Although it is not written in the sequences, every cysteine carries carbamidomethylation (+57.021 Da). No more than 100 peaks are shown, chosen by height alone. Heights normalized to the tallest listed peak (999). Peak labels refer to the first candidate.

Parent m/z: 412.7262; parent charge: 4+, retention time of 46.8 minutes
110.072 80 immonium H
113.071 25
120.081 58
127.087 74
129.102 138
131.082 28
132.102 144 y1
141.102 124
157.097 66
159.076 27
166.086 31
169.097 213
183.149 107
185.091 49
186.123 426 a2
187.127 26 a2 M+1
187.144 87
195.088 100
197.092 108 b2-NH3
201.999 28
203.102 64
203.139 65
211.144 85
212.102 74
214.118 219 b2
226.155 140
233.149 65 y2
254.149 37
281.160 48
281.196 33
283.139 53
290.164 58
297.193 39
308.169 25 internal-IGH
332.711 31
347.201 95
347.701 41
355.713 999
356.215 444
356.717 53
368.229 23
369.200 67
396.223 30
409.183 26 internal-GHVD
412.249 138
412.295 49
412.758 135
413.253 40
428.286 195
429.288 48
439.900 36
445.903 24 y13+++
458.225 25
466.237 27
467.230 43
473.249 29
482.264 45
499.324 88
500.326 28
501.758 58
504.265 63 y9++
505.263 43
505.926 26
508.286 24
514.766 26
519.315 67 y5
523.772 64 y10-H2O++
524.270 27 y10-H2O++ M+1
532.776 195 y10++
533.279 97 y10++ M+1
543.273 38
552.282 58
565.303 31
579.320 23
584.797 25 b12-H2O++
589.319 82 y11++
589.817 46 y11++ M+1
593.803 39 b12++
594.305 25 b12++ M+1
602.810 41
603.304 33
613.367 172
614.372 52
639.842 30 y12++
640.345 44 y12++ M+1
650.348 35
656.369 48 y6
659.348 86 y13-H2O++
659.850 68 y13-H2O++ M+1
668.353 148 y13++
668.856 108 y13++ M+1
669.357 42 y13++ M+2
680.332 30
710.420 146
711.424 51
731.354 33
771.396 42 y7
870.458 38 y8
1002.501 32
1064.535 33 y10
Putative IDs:
- VNVGTIGHVDHGKTTL (99%)
Modifications: none
Molecular formula: C71H118N22O23
Calculated monoisotopic mass: 1646.8740 Da
Explained intensity: 32%
Backbone bonds with an ion: 13 of 15
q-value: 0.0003
Organism: Homo sapiens
Peptide ends: one end was not made by the enzyme
Residues the ladder does not order: V1-N2, K13-T14

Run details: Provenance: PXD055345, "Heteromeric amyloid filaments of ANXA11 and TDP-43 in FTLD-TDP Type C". Species: Homo sapiens. Conditions of this sample: material: prefrontal cortex, sarkosyl-insoluble filament extract; clinical group: FTLD-TDP type C; extract: sarkosyl-insoluble, chymotrypsin digest; fraction: 3. Digestion: chymotrypsin. Peptides were fragmented with HCD and the spectra were recorded on Q Exactive Plus.